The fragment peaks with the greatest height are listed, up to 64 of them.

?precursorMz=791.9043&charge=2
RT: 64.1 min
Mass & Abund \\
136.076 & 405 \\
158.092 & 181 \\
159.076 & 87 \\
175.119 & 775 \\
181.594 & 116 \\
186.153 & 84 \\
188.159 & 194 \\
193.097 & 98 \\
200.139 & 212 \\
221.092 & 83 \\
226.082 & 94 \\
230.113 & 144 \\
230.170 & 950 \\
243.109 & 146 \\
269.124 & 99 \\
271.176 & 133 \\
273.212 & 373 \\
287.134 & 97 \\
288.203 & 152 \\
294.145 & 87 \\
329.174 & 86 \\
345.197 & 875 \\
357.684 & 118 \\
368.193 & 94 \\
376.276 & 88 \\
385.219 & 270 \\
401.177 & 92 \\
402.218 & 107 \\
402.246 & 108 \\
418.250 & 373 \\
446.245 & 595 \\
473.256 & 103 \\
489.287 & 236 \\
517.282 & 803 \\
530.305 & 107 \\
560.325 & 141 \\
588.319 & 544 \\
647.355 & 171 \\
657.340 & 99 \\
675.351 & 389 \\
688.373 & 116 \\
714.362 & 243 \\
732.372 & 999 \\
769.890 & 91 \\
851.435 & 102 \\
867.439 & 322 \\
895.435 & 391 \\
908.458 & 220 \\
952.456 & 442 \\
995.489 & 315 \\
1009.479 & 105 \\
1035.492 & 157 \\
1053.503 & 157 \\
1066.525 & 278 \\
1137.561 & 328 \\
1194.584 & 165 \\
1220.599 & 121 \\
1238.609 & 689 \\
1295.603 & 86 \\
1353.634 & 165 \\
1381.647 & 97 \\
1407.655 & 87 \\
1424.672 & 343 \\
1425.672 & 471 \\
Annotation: 136.076 Y immonium, 158.092 y1-NH3, 159.076 AS internal, 175.119 y1, 193.097 GY-CO internal, 221.092 GY internal, 230.113 TQ internal, 230.170 intact tag, 243.109 QN internal, 269.124 GTQ-H2O internal, 271.176 y2-NH3, 287.134 GTQ internal, 288.203 y2, 345.197 b1, 385.219 y3-NH3, 401.177 GTQN internal, 402.246 y3, 418.250 a2, 446.245 b2, 489.287 a3, 517.282 b3, 530.305 y4, 560.325 a4, 588.319 b4, 647.355 a5, 657.340 b5-H2O, 675.351 b5, 688.373 y6, 714.362 b6-H2O, 732.372 b6, 851.435 y7, 867.439 a7, 895.435 b7, 908.458 y8, 952.456 b8, 995.489 y9, 1035.492 b9-H2O, 1053.503 b9, 1066.525 y10, 1137.561 y11, 1220.599 y12-H2O, 1238.609 y12, 1295.603 b11
Candidates, best first:
1) (tmt)-DTAASGYGTQNIR, almost certain
Elemental formula: C63[13C]4H108N19[15N]O24
Monoisotopic mass: 1581.7950 Da
Bonds covered: 12 of 12

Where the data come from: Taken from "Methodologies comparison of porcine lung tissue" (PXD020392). Taxonomy: Sus scrofa domesticus. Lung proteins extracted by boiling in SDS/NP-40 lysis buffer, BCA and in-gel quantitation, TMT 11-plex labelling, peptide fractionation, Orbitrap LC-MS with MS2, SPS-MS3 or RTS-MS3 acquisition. The sample: material: lung tissue; tmt mix: control and hydrogen sulfide inhalation lung samples; fraction: fraction 4. For digestion, trypsin was used. MS/MS on Orbitrap Fusion Lumos, fragmentation by HCD.